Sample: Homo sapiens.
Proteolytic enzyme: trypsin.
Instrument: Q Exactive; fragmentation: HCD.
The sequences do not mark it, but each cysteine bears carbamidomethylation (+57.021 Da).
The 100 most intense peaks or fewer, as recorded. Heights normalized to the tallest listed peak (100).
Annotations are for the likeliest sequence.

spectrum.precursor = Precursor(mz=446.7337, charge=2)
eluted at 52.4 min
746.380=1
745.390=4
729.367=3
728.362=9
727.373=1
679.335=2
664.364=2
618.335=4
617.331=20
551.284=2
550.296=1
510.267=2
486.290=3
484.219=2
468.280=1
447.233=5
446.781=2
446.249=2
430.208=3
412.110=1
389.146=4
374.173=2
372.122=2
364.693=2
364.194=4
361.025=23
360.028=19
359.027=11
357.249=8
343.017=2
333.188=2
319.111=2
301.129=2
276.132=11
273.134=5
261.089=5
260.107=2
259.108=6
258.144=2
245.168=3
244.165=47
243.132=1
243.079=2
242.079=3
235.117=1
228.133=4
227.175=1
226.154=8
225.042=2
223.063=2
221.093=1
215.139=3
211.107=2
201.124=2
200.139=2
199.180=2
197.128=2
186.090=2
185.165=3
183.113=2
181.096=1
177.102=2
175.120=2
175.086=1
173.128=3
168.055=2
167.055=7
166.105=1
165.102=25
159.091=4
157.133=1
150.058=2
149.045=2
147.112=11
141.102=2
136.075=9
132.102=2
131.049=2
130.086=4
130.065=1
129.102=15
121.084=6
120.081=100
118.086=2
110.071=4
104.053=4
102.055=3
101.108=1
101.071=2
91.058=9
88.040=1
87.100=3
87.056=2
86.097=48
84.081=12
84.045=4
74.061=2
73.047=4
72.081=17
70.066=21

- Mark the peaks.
  y1 +K	147.11
y2 +P	244.17
y3 +L	357.25
y4 +E	486.29
y5 +M	617.33
y6 +Q	745.39
b2 +FQ	276.13
y1-H2O	129.10
y1-NH3	130.09
y2-H2O	226.15
y4-H2O	468.28
y6-H2O	727.37
y6-NH3	728.36
y6-H2O^2+	364.19
b2-NH3	259.11
int. EL-CO	215.14
int. ME-H2O	243.08
int. EL	243.13
int. QM	260.11
int. ME	261.09
int. MEL	374.17
int. QME	389.15
imm(P)	70.07
imm(E-H2O)	84.05
imm(K-NH3)	84.08
imm(L/I)	86.10
imm(Q)	101.07
imm(K)	101.11
imm(E)	102.06
imm(M)	104.05
imm(F)	120.08
imm(L/I) isotope	87.10
imm(F) isotope	121.08
y2 isotope	245.17
y6-H2O^2+ isotope	364.69
y5 isotope	618.34
y6-NH3 isotope	729.37

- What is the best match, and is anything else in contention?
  {"FQMELPK": "99%"}

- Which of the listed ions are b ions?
  b2.

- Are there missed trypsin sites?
  None.

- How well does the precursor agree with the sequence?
  Against the calculated m/z of 446.7335, the error is +0.5 ppm.

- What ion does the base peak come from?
  m/z 120.081 is labelled imm(F), which refers to the immonium ion of phenylalanine.